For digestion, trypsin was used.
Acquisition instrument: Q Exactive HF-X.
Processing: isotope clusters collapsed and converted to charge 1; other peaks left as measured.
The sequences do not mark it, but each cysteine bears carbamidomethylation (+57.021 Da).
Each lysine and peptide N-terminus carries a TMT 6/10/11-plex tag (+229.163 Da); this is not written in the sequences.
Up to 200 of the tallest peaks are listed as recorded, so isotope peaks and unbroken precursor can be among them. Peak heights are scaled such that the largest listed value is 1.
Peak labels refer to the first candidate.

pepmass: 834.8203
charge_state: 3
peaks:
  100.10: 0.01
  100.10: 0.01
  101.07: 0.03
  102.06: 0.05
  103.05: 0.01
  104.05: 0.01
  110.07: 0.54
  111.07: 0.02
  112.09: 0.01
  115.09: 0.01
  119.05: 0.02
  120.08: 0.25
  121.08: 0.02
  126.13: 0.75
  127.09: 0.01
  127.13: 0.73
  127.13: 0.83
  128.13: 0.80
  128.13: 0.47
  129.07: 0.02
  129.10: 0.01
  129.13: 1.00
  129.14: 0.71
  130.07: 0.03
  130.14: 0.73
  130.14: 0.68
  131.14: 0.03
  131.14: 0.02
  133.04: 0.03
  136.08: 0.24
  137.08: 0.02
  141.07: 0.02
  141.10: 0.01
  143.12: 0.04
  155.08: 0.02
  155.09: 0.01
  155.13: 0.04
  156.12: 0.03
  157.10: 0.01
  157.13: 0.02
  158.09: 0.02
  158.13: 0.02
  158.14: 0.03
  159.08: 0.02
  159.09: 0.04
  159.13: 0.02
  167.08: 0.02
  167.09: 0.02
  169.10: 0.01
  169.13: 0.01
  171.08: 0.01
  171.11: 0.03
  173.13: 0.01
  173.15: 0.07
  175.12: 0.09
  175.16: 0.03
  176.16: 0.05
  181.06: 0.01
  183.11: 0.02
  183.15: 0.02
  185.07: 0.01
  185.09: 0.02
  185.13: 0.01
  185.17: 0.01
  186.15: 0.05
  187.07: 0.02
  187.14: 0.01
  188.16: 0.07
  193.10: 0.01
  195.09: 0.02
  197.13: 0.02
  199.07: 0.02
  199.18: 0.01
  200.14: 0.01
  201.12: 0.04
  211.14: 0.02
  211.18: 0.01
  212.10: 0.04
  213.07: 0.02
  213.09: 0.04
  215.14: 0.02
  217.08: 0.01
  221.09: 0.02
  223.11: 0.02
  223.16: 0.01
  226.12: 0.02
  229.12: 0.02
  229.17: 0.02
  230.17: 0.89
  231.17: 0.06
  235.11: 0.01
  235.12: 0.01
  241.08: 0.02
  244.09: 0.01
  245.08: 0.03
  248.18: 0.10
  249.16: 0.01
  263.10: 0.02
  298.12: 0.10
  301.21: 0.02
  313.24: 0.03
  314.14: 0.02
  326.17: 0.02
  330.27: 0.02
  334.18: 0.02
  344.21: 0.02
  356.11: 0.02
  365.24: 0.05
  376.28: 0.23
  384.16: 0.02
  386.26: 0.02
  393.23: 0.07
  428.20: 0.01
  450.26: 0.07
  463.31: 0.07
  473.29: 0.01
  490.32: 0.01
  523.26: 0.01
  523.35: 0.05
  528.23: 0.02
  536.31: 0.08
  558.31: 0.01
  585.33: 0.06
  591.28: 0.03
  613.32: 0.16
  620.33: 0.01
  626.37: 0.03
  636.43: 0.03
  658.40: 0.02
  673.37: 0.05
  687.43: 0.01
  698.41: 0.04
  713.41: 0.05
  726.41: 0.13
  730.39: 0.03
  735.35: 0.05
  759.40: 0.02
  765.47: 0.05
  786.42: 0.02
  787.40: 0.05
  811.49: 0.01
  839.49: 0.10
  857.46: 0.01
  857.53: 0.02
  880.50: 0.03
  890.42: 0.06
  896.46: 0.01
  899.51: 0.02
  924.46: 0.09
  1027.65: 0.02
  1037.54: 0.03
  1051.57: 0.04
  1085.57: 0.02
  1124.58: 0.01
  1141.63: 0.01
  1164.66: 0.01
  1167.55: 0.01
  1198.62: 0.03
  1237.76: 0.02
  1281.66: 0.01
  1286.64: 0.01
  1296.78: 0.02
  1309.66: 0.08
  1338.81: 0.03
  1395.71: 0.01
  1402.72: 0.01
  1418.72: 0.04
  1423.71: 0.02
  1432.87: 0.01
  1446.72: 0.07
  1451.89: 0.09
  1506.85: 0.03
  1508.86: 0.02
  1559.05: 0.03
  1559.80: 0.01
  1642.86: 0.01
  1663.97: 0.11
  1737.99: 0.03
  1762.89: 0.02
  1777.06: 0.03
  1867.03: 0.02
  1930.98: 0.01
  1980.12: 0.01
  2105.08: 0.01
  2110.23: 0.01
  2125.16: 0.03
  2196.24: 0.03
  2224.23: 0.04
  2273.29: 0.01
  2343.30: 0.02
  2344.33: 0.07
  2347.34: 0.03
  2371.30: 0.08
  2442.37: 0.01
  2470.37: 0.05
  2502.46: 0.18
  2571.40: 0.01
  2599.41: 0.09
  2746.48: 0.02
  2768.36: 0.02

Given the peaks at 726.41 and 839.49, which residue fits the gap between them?
Taking the difference yields 113.08, in agreement with leucine or isoleucine (L/I), residue mass 113.08.

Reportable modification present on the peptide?
Nope.

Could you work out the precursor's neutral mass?
That works out to 2501.439 Da: (m/z − 1.00728) × 3.

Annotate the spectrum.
[(129.13, "tag reporter"), (230.17, "cleaved tag"), (127.13, "tag reporter"), (128.13, "tag reporter"), (126.13, "tag reporter"), (127.13, "tag reporter"), (130.14, "tag reporter"), (129.14, "tag reporter"), (130.14, "tag reporter"), (128.13, "tag reporter"), (120.08, "imm(F)"), (136.08, "imm(Y)"), (376.28, "y1"), (2502.46, "precursor"), (613.32, "b3"), (726.41, "b4"), (1663.97, "y10"), (839.49, "b5"), (1451.89, "y8"), (450.26, "b2"), (393.23, "b1"), (585.33, "a3"), (231.17, "cleaved tag isotope"), (765.47, "y4"), (523.35, "y2"), (365.24, "a1"), (102.06, "imm(E)"), (1051.57, "b7"), (698.41, "a4"), (636.43, "y3"), (1737.99, "b11"), (131.14, "tag reporter"), (880.50, "y5"), (1338.81, "y7"), (1777.06, "y11"), (334.18, "GYI internal"), (131.14, "tag reporter"), (1867.03, "b12"), (121.08, "imm(F) isotope"), (1237.76, "y6"), (899.51, "PDITKD internal"), (137.08, "imm(Y) isotope"), (326.17, "LPD internal"), (2110.23, "y14"), (811.49, "a5"), (1980.12, "b13"), (1164.66, "b8"), (687.43, "DITK internal")]

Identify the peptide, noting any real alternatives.
YGYILPDITKDELFK
Estimated probability: 99%

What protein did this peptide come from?
Large ribosomal subunit protein uL15m (MRPL15, Q9P015), residues 240 to 254.

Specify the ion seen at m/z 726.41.
At m/z 726.41 the ion is b4, which denotes the first 4 residues (YGYI), charge 1+.